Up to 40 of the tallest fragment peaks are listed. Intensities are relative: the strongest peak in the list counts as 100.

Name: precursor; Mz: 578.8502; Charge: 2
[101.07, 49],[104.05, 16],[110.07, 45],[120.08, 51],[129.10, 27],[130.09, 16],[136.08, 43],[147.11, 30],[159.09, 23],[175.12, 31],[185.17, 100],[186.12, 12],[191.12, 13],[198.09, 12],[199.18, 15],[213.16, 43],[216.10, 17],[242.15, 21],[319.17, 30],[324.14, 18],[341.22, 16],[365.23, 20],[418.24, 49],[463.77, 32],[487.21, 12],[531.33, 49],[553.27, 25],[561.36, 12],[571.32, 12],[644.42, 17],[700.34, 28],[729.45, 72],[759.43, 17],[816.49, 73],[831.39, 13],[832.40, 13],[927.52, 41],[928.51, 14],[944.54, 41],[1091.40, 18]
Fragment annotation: 101.07 imm. Q | 129.10 y1-H2O | 130.09 y1-NH3 | 147.11 y1 | 185.17 a2 | 198.09 internal QS-H2O | 213.16 b2 | 216.10 internal QS | 242.15 internal LQ | 341.22 b3 | 365.23 y7++ | 463.77 y9-H2O++ | 561.36 y5 | 729.45 y7 | 816.49 y8 | 927.52 y9-NH3 | 944.54 y9
Likeliest peptide: VLQSPATTVLK (medium, 65%); VLQSPATTIVK (very low, 35%)
Neutral mass: 1155.686 Da

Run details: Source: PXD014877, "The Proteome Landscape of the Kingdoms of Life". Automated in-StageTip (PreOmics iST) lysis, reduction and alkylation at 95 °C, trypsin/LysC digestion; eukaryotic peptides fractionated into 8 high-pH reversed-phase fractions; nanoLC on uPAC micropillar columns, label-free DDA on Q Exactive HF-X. The sample: organism: Gallus gallus; fraction: high-pH fraction 7. Digest: trypsin. The data were collected using HCD fragmentation.